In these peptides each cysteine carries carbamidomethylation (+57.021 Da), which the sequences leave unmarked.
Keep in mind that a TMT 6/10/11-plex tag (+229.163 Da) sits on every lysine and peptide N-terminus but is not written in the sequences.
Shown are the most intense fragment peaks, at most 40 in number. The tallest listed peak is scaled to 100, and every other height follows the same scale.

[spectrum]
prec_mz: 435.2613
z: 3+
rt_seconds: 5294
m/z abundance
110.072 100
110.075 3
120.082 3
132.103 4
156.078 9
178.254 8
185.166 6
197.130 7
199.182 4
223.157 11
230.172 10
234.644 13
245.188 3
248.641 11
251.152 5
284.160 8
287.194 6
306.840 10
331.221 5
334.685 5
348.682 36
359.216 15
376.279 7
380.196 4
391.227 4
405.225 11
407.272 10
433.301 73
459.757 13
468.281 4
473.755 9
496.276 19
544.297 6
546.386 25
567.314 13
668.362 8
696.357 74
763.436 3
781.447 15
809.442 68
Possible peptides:
1. EHAELHLLL | almost certain
Modified residues: only the fixed ones
Theoretical neutral mass: 1302.7499 Da
Precursor error: +9.3 ppm
Protein's organism: Desulfitobacterium hafniense
Termini: one end was not made by the enzyme
Peak labels:
m/z 110.07: imm(H)
m/z 132.10: y1
m/z 223.16: internal LH-CO
m/z 230.17: tag ion
m/z 245.19: y2
m/z 248.64: b2^2
m/z 251.15: internal LH
m/z 284.16: b3^2
m/z 331.22: a1
m/z 348.68: b4^2
m/z 359.22: b1
m/z 380.20: internal ELH
m/z 405.23: b5^2
m/z 468.28: a2
m/z 473.76: b6^2
m/z 496.28: b2
m/z 567.31: b3
m/z 668.36: a4
m/z 696.36: b4
m/z 781.45: a5
m/z 809.44: b5

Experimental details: The specimen is from Desulfitobacterium hafniense DCB-2. The sample: strain: DCB-2; material: cells; extract: OFF-Gel peptide fraction; fraction: 04. Protease used: trypsin. Fragment spectra were generated by HCD and measured on Orbitrap Fusion Lumos.